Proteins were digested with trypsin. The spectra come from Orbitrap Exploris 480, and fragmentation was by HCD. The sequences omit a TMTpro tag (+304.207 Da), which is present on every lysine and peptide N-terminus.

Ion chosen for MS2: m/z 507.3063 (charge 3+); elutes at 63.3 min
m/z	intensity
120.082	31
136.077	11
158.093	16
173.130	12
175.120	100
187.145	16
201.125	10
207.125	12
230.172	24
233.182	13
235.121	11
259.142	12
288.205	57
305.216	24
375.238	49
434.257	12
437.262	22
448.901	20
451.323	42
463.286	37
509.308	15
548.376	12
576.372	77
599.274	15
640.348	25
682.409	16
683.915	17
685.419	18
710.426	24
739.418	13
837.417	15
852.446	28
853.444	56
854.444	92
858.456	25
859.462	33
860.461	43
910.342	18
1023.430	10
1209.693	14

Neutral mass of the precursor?
Neutral mass: 1518.897 Da; formula: (m/z − 1.00728) × 3.

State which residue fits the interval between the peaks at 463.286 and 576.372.
The peaks are 113.086 apart, matching leucine or isoleucine (L/I) with residue mass 113.084.

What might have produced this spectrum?
ASLPHGAMK - 98%

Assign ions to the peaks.
tag ion = 305.216, b6++ = 434.257, y1 = 451.323, b2 = 463.286, a3 = 548.376, b3 = 576.372, y4 = 710.426

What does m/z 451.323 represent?
m/z 451.323: y1, the last residue (K), charge 1+.

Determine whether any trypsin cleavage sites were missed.
There are none.

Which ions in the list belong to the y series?
y1 and y4.